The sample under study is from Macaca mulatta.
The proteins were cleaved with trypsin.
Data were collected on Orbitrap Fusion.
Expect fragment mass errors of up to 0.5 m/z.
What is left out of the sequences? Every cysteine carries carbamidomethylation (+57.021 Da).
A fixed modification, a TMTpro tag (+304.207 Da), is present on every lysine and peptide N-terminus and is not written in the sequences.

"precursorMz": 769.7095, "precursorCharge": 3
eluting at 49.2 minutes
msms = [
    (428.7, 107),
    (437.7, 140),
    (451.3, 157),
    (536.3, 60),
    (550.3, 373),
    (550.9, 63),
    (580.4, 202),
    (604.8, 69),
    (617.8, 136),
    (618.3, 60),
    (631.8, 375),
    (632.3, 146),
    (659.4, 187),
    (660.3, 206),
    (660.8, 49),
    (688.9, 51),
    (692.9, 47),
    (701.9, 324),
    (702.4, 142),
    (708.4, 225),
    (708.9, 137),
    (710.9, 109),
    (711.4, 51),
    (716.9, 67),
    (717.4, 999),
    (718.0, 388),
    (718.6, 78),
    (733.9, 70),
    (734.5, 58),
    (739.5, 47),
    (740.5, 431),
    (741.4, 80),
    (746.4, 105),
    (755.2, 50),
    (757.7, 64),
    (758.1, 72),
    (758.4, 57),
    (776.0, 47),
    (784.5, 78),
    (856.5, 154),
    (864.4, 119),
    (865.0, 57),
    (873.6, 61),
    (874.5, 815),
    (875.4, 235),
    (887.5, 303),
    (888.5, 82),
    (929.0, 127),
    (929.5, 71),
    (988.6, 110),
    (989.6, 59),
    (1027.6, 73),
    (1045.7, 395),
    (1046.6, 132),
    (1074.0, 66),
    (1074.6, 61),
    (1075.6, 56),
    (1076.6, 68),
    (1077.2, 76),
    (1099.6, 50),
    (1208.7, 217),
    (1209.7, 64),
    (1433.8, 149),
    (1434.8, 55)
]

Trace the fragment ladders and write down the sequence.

The precursor m/z of 769.7095 at charge 3+ translates to a neutral mass of 2306.107 Da.

Reading from the C-terminal end, the y series starts at water plus a proton (19.018):
y1 451.3: +432.3 = K(+304.21)
y2 580.4: +129.1 = E
y3 740.5: +160.1 = C(+57.02)
y4 887.5: +147.0 = F
y5 988.6: +101.1 = T
y6 1045.7: +57.1 = G
y7 1208.7: +163.0 = Y
y9 1433.8: +225.1 = maybe P + Q; order not shown
Interval from the last y ion to the full peptide (MH+): 873.3 = maybe H + K(+304.21), after taking off the terminal +304.21; order not shown

b series, read from the N-terminus, starting from a proton (1.007):
b? 659.4: +658.4 = a gap, not read here
b? 746.4: +87.0 = S
b? 874.5: +128.1 = Q
b? 1099.6: +225.1 = maybe P + Q; order not shown

Together the steps give [658.4 Da]SQ[225.1 Da]YGTFCEK, with each open stretch written as its mass.

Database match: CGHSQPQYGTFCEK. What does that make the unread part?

(+304.21)-C(+57.02)GH weighs 658.318, for the gap of 658.4.
PQ weighs 225.111, for the gap of 225.1.
Its calculated mass is 2306.107 Da, and the precursor gives 2306.107.

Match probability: 99%
Matched peaks: 451.3: y1, 580.4: y2, 740.5: y3, 887.5: y4, 988.6: y5, 1045.7: y6, 1208.7: y7, 604.8: y7++, 1433.8: y9, 717.4: y9++, 659.4: b3, 746.4: b4, 874.5: b5, 437.7: b5++, 1099.6: b7, 550.3: b7++, 631.8: b8++, 710.9: b10++, 784.5: b11++, 864.4: b12++, 929.0: b13++, 1027.6: y6-H2O, 708.4: y9-H2O++, 856.5: b5-H2O, 701.9: b10-H2O++, 741.4: y3 13C, 875.4: b5 13C, 888.5: y4 13C, 989.6: y5 13C, 1046.6: y6 13C, 1209.7: y7 13C, 1434.8: y9 13C